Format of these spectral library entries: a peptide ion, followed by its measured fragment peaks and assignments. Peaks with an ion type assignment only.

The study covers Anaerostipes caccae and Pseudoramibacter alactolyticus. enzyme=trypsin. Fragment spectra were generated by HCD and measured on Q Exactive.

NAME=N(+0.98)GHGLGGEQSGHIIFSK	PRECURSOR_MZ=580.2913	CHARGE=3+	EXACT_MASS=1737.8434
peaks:
120.080 (33) imm. F
129.103 (100) y1-H2O
130.086 (25) y1-NH3
147.113 (49) y1
234.145 (32) y2
282.121 (21) a3
310.116 (17) b3
367.137 (19) b4
381.211 (28) y3
444.751 (14) y8++
480.221 (18) b5
494.299 (18) y4
500.268 (16) y9-NH3++
566.744 (36) b12++
574.286 (29) p-H2O+++
607.384 (17) y5
623.291 (17) b13++
630.326 (24) y12++
888.485 (18) y8
Probability correct: 0.95

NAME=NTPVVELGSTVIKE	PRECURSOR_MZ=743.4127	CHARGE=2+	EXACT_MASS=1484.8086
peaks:
188.103 (84) a2
216.098 (66) b2
259.126 (20) y2-NH3
276.156 (92) y2
296.196 (44) PVV internal
389.239 (19) y3
412.217 (19) b4
425.238 (48) PVVE internal
635.863 (33) y12++
676.389 (18) y6
733.409 (90) y7
846.492 (52) y8
975.530 (76) y9
1074.602 (100) y10
1270.728 (88) y12
Probability correct: 0.99